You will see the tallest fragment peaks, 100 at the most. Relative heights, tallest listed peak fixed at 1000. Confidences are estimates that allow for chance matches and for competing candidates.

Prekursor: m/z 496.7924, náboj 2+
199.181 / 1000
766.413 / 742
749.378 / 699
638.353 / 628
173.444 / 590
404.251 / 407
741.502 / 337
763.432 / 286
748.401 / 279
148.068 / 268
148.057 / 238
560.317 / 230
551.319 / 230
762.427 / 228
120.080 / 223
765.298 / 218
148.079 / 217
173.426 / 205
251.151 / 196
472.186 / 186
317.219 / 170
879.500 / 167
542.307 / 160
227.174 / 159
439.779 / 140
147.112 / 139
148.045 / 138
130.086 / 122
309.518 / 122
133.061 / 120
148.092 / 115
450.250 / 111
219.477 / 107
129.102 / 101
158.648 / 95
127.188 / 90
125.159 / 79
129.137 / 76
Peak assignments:
y1: 147.11
y3: 317.22
y4: 404.25
y5: 551.32
y6: 638.35
y7: 766.41
y8: 879.50
b2: 227.17
y1-H2O: 129.10
y1-NH3: 130.09
y7-H2O: 748.40
y7-NH3: 749.38
a2: 199.18
imm F: 120.08
Potential peptides:
1. LLQSFSGLK (secure, 99%)
Modifications: none; Formula: C46H77N11O13; Theoretical neutral mass: 991.5702 Da; Explained intensity: 53%; Bond coverage: 7 of 8; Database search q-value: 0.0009; Protein match: Protein PTHB1 (Bbs9, Q811G0); Species: Mus musculus

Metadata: The sample was obtained from Mus musculus. Sample conditions: material: testis lysate; treatment: SLX/SLXL1 antibody immunoprecipitation. Digestion of the proteins employed trypsin. These are HCD spectra.